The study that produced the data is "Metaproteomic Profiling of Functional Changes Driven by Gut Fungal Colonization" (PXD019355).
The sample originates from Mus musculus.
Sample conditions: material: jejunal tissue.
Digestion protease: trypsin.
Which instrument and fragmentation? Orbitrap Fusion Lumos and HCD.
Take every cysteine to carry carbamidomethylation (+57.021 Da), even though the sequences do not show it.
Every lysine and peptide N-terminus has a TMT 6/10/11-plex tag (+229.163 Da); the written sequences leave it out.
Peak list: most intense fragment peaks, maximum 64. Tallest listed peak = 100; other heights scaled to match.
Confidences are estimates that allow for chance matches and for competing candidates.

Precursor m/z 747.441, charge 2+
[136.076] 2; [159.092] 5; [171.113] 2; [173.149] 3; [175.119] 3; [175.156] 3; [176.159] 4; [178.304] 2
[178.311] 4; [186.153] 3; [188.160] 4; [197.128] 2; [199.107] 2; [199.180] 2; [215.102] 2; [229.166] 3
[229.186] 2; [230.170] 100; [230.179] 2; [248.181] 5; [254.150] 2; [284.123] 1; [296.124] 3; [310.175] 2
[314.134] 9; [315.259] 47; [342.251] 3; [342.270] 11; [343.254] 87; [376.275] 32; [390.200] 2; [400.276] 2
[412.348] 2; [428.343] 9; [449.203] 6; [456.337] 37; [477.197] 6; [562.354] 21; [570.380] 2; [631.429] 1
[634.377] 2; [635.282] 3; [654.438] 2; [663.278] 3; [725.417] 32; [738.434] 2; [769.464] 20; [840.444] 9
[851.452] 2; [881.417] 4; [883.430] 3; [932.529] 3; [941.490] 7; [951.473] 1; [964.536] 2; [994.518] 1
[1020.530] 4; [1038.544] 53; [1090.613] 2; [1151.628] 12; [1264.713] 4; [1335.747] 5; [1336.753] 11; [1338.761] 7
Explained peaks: 136.076 imm(Y) | 159.092 imm(W) | 171.113 PT-28 internal | 199.107 PT internal | 230.170 whole tag | 296.124 PTD-18 internal | 314.134 PTD internal | 315.259 a1 | 343.254 b1 | 376.275 y1 | 428.343 a2 | 456.337 b2 | 477.197 PTDY internal | 562.354 y2 | 654.438 b4 | 663.278 PTDYW internal | 725.417 y3 | 738.434 precursor-18^2 | 769.464 b5 | 840.444 y4 | 932.529 b6 | 941.490 y5 | 1020.530 y6-18 | 1038.544 y6 | 1151.628 y7
Peptide: IIPTDYWK, probability 0.99
Formula: C67[13C]8H114N12[15N]2O17 | Explained intensity: 80% | Bond coverage: 7 of 7 | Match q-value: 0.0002 | Organism: Mus musculus | Measured neutral mass: 1492.867 Da | Peptide ends: one end was not made by the enzyme | Stretches of unproven order: none